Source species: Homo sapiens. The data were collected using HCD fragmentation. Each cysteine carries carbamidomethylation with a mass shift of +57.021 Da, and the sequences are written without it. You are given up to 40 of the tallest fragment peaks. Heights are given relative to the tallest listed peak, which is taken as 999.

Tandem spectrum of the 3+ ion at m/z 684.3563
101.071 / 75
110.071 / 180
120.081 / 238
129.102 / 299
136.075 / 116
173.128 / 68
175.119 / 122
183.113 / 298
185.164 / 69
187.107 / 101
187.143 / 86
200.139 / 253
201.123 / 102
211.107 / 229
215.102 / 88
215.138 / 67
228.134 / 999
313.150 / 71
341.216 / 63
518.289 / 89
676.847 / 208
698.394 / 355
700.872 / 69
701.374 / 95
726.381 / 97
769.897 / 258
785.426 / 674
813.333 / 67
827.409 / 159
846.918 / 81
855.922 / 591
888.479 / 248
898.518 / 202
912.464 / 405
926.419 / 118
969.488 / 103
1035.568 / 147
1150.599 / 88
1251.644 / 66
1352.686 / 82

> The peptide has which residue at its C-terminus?
R, that is, arginine.

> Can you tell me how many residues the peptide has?
A total of 20 residues.

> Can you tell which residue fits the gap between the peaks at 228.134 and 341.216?
That is a gap of 113.082, so it matches leucine or isoleucine (L/I) (residue mass 113.084).

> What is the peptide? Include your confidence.
LNLGDSVTTDHISPAGNIAR, almost certain, 99%

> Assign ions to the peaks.
175.119 y(1)
698.394 y(7)
785.426 y(8)
898.518 y(9)
1035.568 y(10)
518.289 y(10)^2
1150.599 y(11)
1251.644 y(12)
1352.686 y(13)
676.847 y(13)^2
726.381 y(14)^2
769.897 y(15)^2
827.409 y(16)^2
855.922 y(17)^2
912.464 y(18)^2
969.488 y(19)^2
228.134 b(2)
341.216 b(3)
846.918 b(17)^2
211.107 b(2)-17
200.139 a(2)
173.128 internal VT-28
183.113 internal VT-18
187.107 internal SV
201.123 internal VT
313.150 internal SPAG
110.071 immonium H

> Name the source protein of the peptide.
Cytoplasmic aconitate hydratase (ACO1, P21399), residues 669 to 688.

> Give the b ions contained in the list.
b2, b3 and b17.

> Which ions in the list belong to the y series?
y1, y7, y8, y9, y10, y11, y12, y13, y14, y15, y16, y17, y18 and y19.

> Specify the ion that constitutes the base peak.
For m/z 228.134, the assignment is b(2): the first 2 residues (LN), charge 1+.